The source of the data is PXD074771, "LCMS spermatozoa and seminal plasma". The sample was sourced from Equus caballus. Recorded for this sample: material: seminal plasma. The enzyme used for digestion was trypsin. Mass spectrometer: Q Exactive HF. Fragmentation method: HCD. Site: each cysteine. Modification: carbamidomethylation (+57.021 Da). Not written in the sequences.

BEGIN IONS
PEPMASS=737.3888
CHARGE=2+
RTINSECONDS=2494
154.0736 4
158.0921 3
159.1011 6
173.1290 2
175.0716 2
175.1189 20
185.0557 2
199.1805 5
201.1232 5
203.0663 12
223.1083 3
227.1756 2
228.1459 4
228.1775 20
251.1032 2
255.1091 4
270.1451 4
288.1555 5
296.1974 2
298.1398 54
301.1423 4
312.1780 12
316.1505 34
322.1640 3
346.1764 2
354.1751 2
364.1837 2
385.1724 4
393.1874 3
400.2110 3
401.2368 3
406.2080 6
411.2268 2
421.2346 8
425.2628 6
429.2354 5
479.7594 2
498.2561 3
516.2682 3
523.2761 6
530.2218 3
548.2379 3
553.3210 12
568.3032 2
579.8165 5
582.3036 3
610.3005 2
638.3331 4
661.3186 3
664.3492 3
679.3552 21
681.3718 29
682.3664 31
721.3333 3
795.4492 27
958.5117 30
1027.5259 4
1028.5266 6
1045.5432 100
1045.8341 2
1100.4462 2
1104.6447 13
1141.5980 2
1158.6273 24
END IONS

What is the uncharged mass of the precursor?
1472.763 Da; that is (m/z − 1.00728) times 2.

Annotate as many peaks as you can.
{"y1-NH3": 158.09, "int SL-CO": 173.13, "a2": 175.07, "y1": 175.12, "b2-H2O": 185.06, "int LI-CO": 199.18, "int SL": 201.12, "b2": 203.07, "int SY-CO": 223.11, "int LI": 227.18, "int SY": 251.10, "a3": 288.16, "b3-H2O": 298.14, "y2": 312.18, "b3": 316.15, "a4": 401.24, "b4-H2O": 411.23, "y3": 425.26, "b4": 429.24, "y7²⁺": 479.76, "b5-H2O": 498.26, "b5": 516.27, "y8²⁺": 523.28, "y4": 553.32, "y9²⁺": 579.82, "b6-H2O": 661.32, "y5-H2O": 664.35, "y5": 682.37, "y6": 795.45, "y7": 958.51, "y8-H2O": 1027.53, "y8-NH3": 1028.53, "y8": 1045.54, "y9-NH3": 1141.60, "y9": 1158.63}

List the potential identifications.
DSLISYLEQIHR
ID confidence: 0.99
Lower-ranked matches: -

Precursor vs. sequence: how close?
The error is +0.5 ppm relative to the theoretical m/z of 737.3884.